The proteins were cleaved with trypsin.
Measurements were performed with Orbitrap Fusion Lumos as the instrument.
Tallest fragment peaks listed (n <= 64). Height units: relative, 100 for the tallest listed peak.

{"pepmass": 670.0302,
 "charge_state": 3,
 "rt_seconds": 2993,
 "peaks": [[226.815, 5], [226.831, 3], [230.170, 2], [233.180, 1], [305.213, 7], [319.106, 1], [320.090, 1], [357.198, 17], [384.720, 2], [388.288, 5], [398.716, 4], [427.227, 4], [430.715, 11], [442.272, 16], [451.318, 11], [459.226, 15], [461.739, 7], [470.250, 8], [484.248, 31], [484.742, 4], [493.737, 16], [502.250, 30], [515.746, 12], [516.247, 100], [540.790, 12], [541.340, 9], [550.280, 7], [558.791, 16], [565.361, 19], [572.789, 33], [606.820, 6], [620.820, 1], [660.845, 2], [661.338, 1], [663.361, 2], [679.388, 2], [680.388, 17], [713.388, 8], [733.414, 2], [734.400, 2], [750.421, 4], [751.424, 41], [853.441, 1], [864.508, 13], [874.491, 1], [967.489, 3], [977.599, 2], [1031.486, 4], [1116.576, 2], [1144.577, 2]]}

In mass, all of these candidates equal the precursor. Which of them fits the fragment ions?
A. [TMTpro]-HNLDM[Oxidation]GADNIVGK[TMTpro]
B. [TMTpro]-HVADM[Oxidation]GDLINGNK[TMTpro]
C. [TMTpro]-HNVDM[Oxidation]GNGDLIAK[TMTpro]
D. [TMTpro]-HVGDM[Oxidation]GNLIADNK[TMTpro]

Pick D, [TMTpro]-HVGDM[Oxidation]GNLIADNK[TMTpro].

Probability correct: 0.99
Identified fragments: 305.21 intact tag | 319.11 M[Oxidation]GN internal | 320.09 GDM[Oxidation] internal | 357.20 b4++ | 430.72 b5++ | 442.27 b1+ | 451.32 y1+ | 459.23 b6++ | 516.25 b7++ | 541.34 b2+ | 565.36 y2+ | 572.79 b8++ | 620.82 b9-NH3++ | 663.36 y3-NH3+ | 680.39 y3+ | 713.39 b4+ | 733.41 y4-H2O+ | 734.40 y4-NH3+ | 751.42 y4+ | 853.44 b6-CH4SO+ | 864.51 y5+ | 967.49 b7-CH4SO+ | 977.60 y6+ | 1031.49 b7+ | 1116.58 a8+ | 1144.58 b8+